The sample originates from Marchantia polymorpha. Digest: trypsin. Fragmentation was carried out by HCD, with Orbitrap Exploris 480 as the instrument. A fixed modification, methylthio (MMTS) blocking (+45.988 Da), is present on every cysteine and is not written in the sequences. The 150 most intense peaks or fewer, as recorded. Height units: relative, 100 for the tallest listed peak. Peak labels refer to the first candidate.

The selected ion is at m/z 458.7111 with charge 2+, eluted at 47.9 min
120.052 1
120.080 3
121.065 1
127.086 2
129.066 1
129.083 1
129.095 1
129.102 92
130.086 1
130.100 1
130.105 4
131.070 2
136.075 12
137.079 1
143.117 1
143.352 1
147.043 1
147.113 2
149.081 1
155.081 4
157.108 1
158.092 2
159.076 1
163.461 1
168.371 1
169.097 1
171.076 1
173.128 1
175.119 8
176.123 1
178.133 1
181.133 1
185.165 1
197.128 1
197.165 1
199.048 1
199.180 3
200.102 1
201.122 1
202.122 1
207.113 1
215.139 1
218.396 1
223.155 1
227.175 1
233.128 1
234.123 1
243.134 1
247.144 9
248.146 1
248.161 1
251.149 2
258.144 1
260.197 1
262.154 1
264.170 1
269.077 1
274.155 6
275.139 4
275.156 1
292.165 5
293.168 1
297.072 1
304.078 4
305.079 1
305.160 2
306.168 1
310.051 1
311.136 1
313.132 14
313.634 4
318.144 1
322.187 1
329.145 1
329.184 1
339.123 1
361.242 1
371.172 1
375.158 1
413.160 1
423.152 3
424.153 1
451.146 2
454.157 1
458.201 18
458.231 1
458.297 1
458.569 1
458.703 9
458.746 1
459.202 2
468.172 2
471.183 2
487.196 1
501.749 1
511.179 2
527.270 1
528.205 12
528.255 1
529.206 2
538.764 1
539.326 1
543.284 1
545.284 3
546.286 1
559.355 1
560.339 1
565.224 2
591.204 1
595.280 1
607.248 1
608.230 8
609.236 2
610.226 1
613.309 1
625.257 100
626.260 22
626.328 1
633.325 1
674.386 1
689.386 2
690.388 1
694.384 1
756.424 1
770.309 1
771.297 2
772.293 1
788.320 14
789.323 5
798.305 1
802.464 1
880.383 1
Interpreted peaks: y1 +R = 175.119 | y2 +F = 322.187 | y3 +C = 471.183 | y4 +G = 528.205 | y5 +P = 625.257 | y5^2 = 313.132 | y6 +Y = 788.320 | b2 +KY = 292.165 | y1-H2O = 157.108 | y1-NH3 = 158.092 | y2-NH3 = 305.160 | y3-NH3 = 454.157 | y4-NH3 = 511.179 | y5-NH3 = 608.230 | y6-NH3 = 771.297 | b2-H2O = 274.155 | b2-NH3 = 275.139 | a2 = 264.170 | internal PG-CO = 127.086 | internal PG = 155.081 | internal CF-CO = 269.077 | internal CF = 297.072 | internal PGC = 304.078 | internal YPG = 318.144 | internal PGCF = 451.146 | imm F = 120.080 | imm Y = 136.075 | imm Y 13C = 137.079 | y1 13C = 176.123 | b2-H2O 13C = 275.156 | b2 13C = 293.168 | internal PGC 13C = 305.079 | y5^2 13C = 313.634 | y4 13C = 529.206 | y5-NH3 13C = 609.236 | y5 13C = 626.260 | y6-NH3 13C = 772.293 | y6 13C = 789.323
First choice: KYPGCFR
Posterior probability: 0.99
Close rivals: none
Formula: C41H61N11O9S2
Monoisotopic mass: 915.4095 Da
Backbone bonds with an ion: 6 of 6
Measured neutral mass: 915.408 Da
Residues the ladder does not order: none